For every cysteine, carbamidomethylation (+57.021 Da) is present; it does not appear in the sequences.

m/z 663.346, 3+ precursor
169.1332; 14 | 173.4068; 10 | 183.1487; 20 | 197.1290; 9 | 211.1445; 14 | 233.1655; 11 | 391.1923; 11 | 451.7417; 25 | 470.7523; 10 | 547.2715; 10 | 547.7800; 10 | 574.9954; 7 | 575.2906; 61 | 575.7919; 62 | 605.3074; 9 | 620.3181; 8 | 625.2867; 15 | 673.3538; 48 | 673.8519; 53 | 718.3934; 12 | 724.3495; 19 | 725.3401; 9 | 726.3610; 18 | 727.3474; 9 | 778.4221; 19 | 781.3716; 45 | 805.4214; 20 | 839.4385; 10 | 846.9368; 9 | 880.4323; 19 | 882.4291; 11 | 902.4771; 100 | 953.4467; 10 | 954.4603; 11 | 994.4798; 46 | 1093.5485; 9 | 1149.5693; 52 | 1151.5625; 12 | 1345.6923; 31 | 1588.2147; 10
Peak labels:
605.3074 y5
718.3934 y6 +I
805.4214 y7 +S
902.4771 y8 +P
451.7417 y8^2
726.3610 b8-H2O
727.3474 b8-NH3
839.4385 b9-H2O
233.1655 a2
Interpretation: LFGNGPTGLTQPSIANWSK
Confidence: 60%
Competing matches: none close
Likely also present: HIDAGMVGVNVPIPVPVAYHSFGGSK, 4+, precursor 662.85. Ions: b7 724.3495, b8 781.3716, b9 880.4323, y9 953.4467, b10 994.4798, b11 1093.5485, y11 1149.5693, y13 1345.6923

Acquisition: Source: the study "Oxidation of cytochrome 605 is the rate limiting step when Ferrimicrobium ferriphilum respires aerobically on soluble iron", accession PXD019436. Species sampled: Ferrimicrobium acidiphilum DSM 19497. Sample details: strain: DSM 19497; material: cells. Digestion protease: trypsin. Instrument: Orbitrap Fusion; fragmentation: HCD.